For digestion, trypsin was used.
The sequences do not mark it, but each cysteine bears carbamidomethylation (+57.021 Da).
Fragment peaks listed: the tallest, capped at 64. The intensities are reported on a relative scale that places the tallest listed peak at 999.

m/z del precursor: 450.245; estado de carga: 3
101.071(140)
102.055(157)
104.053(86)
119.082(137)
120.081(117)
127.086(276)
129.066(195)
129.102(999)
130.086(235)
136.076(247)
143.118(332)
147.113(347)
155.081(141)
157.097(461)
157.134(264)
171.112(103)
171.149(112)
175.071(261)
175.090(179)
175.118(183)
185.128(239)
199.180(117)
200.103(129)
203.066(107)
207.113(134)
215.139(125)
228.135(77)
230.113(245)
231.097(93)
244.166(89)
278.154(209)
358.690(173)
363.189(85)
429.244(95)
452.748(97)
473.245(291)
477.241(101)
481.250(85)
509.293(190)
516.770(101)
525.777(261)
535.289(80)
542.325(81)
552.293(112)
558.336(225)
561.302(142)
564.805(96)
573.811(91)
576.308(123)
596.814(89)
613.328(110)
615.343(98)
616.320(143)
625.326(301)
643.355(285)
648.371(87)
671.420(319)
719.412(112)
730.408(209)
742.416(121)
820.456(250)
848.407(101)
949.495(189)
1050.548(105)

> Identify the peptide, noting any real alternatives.
VGAATETALKEMK
Estimated confidence: confident

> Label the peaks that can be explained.
129.102 a2, 157.097 b2, 147.113 y1, 625.326 y12++, 525.777 y9++, 820.456 y7, 130.086 y1-NH3, 278.154 y2, 949.495 y8, 102.055 immonium E, 616.320 y12-H2O++, 561.302 y10++, 200.103 internal GAA, 719.412 y6, 552.293 y10-H2O++, 1050.548 y9, 516.770 y9-H2O++, 596.814 y11++, 648.371 y5, 104.053 immonium M, 535.289 y4, 228.135 b3